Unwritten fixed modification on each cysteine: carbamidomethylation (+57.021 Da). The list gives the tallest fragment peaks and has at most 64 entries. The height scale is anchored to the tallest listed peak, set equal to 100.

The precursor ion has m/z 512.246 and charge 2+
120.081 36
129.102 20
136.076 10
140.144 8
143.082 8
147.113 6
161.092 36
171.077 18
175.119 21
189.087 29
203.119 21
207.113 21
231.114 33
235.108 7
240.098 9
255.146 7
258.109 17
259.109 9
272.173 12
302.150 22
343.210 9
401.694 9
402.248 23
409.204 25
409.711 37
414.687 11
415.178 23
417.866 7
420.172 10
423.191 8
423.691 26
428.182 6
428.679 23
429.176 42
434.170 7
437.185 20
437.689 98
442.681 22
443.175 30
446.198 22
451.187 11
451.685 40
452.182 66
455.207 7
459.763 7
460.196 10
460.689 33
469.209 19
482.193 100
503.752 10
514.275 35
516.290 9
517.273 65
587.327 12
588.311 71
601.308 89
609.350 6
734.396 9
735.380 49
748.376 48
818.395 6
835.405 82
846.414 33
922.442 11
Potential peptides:
* TSSFSGNAPR (almost certain)
Molecular formula: C42H66N14O16
Theoretical neutral mass: 1022.4781 Da
Intensity explained: 30%
Backbone bonds with an ion: 8 of 9
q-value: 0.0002
Measured neutral mass: 1022.477 Da
Order not shown by the fragments: G6-N7
Marked peaks:
120.081 36 imm(F)
129.102 20 ?
136.076 10 ?
140.144 8 ?
143.082 8 ?
147.113 6 ?
161.092 36 a2
171.077 18 b2-H2O
175.119 21 y1
189.087 29 b2
203.119 21 ?
207.113 21 ?
231.114 33 ?
235.108 7 ?
240.098 9 ?
255.146 7 y2-NH3
258.109 17 b3-H2O
259.109 9 ?
272.173 12 y2
302.150 22 ?
343.210 9 y3
401.694 9 ?
402.248 23 ?
409.204 25 y8-H2O++
409.711 37 ?
414.687 11 ?
415.178 23 ?
417.866 7 ?
420.172 10 ?
423.191 8 b4
423.691 26 ?
428.182 6 ?
428.679 23 ?
429.176 42 ?
434.170 7 ?
437.185 20 ?
437.689 98 ?
442.681 22 ?
443.175 30 ?
446.198 22 ?
451.187 11 ?
451.685 40 ?
452.182 66 ?
455.207 7 ?
459.763 7 ?
460.196 10 ?
460.689 33 ?
469.209 19 ?
482.193 100 ?
503.752 10 ?
514.275 35 y5
516.290 9 ?
517.273 65 ?
587.327 12 ?
588.311 71 ?
601.308 89 y6
609.350 6 ?
734.396 9 ?
735.380 49 ?
748.376 48 y7
818.395 6 ?
835.405 82 y8
846.414 33 ?
922.442 11 y9

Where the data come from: Digestion enzyme: trypsin. Recorded with HCD fragmentation (instrument: LTQ Orbitrap Elite).